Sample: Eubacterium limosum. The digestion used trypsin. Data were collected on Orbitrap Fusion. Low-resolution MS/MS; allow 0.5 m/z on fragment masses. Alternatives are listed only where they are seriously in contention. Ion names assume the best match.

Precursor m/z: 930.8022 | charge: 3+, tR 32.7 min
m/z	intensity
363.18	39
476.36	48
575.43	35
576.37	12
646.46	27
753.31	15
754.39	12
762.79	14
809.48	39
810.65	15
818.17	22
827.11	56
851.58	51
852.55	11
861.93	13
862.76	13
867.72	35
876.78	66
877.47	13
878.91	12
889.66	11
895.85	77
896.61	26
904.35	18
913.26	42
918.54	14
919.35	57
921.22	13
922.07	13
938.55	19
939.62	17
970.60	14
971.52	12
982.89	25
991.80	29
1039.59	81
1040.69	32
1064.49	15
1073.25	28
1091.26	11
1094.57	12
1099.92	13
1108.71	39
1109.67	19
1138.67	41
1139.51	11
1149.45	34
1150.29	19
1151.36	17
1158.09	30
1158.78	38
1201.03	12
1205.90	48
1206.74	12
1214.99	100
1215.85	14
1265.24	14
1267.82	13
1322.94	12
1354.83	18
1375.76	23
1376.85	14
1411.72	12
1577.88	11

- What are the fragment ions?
  363.18 (y3), 476.36 (y4), 575.43 (y5), 646.46 (y6), 809.48 (y7), 938.55 (y8), 1039.59 (y9), 1138.67 (y10), 1267.82 (y11), 1354.83 (y12), 1411.72 (y13), 970.60 (y19++), 851.58 (b7), 762.79 (b15++), 827.11 (b16++), 876.78 (b17++), 991.80 (b19++), 1073.25 (b20++), 1108.71 (b21++), 1158.09 (b22++), 1214.99 (b23++), 1265.24 (b24++), 818.17 (b16-H2O++), 867.72 (b17-H2O++), 1205.90 (b23-H2O++), 1322.94 (b25++ or y25-H2O++), 576.37 (y5 13C), 810.65 (y7 13C), 852.55 (b7 13C), 1040.69 (y9 13C), 1139.51 (y10 13C)

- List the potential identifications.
  KPYFIAMPTTAGTGSEVTEYAVITDK
Match confidence: 99%

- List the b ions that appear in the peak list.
  b7, b15, b16, b17, b19, b20, b21, b22, b23 and b24.